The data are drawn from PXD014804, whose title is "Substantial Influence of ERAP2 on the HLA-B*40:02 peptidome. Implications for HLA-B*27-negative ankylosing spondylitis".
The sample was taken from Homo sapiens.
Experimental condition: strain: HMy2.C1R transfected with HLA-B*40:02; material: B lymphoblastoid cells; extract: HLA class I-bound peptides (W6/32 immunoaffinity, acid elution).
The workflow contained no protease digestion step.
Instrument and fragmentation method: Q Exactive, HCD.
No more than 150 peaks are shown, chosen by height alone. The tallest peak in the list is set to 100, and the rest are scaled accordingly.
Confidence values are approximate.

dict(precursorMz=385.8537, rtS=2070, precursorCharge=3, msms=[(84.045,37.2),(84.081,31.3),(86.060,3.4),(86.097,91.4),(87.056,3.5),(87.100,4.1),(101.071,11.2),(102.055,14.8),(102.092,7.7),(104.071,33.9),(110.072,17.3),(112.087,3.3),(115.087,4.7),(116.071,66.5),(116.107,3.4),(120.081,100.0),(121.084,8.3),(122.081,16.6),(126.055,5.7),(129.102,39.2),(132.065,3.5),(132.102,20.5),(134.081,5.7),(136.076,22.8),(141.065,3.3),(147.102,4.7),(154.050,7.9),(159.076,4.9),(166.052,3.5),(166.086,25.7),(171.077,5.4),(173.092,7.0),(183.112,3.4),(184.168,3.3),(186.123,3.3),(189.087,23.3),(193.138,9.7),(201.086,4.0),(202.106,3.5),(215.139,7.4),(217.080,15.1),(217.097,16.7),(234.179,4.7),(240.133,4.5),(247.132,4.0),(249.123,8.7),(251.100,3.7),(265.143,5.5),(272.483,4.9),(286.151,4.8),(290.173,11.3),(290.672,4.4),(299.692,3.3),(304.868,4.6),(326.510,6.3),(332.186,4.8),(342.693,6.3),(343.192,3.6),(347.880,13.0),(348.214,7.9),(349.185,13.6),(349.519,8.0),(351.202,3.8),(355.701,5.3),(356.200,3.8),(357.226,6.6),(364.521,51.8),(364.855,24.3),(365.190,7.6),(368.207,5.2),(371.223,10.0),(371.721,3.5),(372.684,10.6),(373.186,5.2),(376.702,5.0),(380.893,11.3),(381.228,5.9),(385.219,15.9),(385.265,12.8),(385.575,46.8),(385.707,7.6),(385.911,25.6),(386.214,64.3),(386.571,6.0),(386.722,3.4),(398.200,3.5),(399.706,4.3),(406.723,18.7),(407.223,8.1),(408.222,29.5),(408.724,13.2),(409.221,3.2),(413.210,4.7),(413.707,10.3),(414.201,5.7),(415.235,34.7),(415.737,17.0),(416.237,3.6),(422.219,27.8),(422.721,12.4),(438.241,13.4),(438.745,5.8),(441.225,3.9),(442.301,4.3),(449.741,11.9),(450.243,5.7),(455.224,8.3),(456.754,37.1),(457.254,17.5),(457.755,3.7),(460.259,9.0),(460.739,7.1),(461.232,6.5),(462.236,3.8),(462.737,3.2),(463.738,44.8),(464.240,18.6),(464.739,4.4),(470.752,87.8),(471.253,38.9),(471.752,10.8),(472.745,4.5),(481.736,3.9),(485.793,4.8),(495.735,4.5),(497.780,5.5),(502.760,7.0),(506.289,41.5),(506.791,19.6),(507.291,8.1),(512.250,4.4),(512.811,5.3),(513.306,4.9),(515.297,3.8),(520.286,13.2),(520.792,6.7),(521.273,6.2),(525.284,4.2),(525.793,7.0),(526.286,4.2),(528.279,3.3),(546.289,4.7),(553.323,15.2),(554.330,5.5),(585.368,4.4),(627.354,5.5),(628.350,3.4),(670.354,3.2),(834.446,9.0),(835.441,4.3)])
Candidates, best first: {"SEKRENVM(+15.99)F": "highly likely"}
Mods: oxidation on M8
Formula: C48H78N14O17S
Monoisotopic mass: 1154.5390 Da
Explained intensity: 23%
Bonds covered: 5 of 8
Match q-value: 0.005
Protein: Monoacylglycerol lipase ABHD2 (ABHD2, P08910)
Protein positions: 360-368
Precursor neutral mass: 1154.539 Da
Order not shown by the fragments: S1-E2, R4-N6
Peak annotations: 84.045: immonium E-H2O, 84.081: immonium K-NH3, 87.056: immonium N, 102.055: immonium E, 112.087: immonium R-NH3, 120.081: immonium F, 121.084: immonium F iso1, 166.086: y1, 173.092: b3^2, 189.087: a2, 217.080: b2, 249.123: y2-CH4SO, 364.521: parent-CH4SO^3, 364.855: parent-CH4SO^3 iso1, 365.190: parent-CH4SO^3 iso2, 372.684: b6^2, 373.186: b6^2 iso1, 413.210: b7-H2O^2, 413.707: b7-NH3^2, 422.219: b7^2, 422.721: b7^2 iso1, 461.232: y7-H2O^2, 462.236: y4-CH4SO, 495.735: b8^2